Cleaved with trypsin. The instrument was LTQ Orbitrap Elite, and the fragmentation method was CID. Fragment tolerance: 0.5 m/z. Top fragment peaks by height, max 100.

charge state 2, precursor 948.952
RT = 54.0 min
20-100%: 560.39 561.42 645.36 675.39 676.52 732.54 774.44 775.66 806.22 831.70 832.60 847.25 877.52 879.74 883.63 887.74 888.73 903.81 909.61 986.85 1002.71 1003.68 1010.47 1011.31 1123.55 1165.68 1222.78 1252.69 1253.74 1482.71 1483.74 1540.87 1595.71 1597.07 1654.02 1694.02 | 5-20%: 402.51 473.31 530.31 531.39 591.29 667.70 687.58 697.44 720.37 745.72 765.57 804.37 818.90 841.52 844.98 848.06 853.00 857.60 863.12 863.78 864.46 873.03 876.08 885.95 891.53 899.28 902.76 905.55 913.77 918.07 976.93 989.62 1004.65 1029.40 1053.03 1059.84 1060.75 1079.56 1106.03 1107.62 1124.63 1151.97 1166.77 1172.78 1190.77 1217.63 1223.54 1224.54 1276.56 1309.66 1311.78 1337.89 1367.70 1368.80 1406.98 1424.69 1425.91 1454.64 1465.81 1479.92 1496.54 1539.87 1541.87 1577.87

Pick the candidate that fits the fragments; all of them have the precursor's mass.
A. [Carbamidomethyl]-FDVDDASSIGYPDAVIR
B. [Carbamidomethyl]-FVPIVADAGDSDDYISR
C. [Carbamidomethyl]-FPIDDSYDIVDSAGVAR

(C)
b and y ions that find a matching peak: 4 for A, 2 for B and 21 for C.

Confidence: probable
Fragment ions:
774.44	y(8)
847.25	y(16)++
560.39	y(6)
675.39	y(7)
1002.71	y(10)
1252.69	y(12)
732.54	b(6)
1253.74	y(12) isotope
1165.68	y(11)
676.52	y(7) isotope
1595.71	y(15)
1222.78	b(10)
1482.71	y(14)
561.42	y(6) isotope
1010.47	b(8)
877.52	b(7)-H2O
645.36	b(5)
1123.55	b(9)
1367.70	y(13)
1368.80	y(13) isotope
530.31	b(4)
1166.77	y(11) isotope
1424.69	b(12)
473.31	y(5)
1309.66	a(11)
1124.63	b(9) isotope